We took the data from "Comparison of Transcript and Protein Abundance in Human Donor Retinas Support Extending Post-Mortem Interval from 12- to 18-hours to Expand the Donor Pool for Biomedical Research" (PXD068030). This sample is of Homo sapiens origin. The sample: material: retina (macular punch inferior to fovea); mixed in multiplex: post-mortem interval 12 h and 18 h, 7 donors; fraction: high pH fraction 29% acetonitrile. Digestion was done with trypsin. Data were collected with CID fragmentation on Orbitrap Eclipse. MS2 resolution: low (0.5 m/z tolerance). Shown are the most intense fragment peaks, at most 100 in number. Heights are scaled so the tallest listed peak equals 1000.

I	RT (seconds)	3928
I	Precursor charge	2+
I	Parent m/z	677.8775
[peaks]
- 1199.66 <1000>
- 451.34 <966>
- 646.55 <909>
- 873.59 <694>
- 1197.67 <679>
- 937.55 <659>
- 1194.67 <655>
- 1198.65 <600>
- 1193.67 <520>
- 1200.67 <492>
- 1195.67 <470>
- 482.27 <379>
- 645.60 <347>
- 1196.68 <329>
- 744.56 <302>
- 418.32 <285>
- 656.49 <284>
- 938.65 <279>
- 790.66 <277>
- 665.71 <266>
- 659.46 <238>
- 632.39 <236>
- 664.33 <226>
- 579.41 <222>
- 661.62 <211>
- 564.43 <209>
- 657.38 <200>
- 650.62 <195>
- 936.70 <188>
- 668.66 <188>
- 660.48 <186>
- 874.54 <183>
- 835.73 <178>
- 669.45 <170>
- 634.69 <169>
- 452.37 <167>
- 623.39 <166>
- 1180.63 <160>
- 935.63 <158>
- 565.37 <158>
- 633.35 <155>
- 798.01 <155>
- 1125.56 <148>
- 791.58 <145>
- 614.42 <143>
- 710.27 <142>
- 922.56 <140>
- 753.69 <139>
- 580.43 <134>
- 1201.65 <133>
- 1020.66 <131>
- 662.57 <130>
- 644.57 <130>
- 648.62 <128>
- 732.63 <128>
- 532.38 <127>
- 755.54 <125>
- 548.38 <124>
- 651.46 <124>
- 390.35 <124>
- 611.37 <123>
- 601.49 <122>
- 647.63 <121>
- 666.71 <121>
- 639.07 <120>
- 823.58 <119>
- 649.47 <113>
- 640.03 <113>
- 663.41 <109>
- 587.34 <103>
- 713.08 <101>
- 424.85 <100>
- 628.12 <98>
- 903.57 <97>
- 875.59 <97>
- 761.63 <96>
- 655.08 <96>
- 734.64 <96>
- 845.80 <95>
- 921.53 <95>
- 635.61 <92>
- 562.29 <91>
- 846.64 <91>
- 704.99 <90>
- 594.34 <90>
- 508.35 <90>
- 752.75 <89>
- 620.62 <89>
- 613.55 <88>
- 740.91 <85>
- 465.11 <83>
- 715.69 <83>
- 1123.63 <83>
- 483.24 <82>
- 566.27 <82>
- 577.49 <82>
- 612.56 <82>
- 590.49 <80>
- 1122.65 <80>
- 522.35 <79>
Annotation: 482.27 y3, 611.37 y4, 823.58 y6, 937.55 y7, 418.32 b1, 532.38 b2, 645.60 b3, 744.56 b4, 873.59 b5, 1020.66 b6, 1180.63 b7, 390.35 a1, 483.24 y3 13C, 874.54 b5 13C, 938.65 y7 13C
Ranked matches:
1. [TMTpro]-INLVEFC[Carbamidomethyl]R, 0.99
Theoretical neutral mass: 1353.7399 Da | Precursor error: +0.4 ppm | Explained intensity: 19% | Cleavages seen: 7 of 7 | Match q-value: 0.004 | Protein's organism: Homo sapiens | Measured neutral mass: 1353.740 Da | Residues whose order the peaks leave open: none